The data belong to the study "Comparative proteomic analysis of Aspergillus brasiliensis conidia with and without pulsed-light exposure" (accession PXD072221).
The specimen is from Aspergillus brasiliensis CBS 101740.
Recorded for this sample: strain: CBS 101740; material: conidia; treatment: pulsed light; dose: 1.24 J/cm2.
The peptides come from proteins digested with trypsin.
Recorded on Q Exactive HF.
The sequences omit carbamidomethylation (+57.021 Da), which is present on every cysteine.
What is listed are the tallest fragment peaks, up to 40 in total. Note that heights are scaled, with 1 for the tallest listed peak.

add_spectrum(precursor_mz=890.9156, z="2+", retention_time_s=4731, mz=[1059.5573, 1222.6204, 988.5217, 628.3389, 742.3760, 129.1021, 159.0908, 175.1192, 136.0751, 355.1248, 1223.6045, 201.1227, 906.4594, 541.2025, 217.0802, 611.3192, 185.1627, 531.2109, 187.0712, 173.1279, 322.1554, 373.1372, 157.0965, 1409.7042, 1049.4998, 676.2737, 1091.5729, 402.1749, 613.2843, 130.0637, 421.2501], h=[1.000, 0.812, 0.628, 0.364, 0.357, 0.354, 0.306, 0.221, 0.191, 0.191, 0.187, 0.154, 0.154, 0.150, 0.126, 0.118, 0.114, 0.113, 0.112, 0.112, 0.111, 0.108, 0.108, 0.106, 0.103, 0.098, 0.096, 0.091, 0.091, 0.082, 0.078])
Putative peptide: EGADWYAVFNPEVQR 0.99
Chemical formula: C81H113N21O25; Calculated mass: 1779.8216 Da; Precursor error: -2.8 ppm; Intensity explained: 67%; Bond coverage: 8 of 14; Protein match: Transcriptional repressor Tup1 N-terminal domain-containing protein (ASPBRDRAFT_77492, A0A1L9UC97); Taxon: Aspergillus brasiliensis; Observed mass: 1779.817 Da
Ion assignments: 175.1192 = y(1), 628.3389 = y(5), 742.3760 = y(6), 988.5217 = y(8), 1059.5573 = y(9), 1222.6204 = y(10), 187.0712 = b(2), 373.1372 = b(4), 611.3192 = y(5)-NH3, 355.1248 = b(4)-H2O, 541.2025 = b(5)-H2O, 136.0751 = immonium Y, 159.0908 = immonium W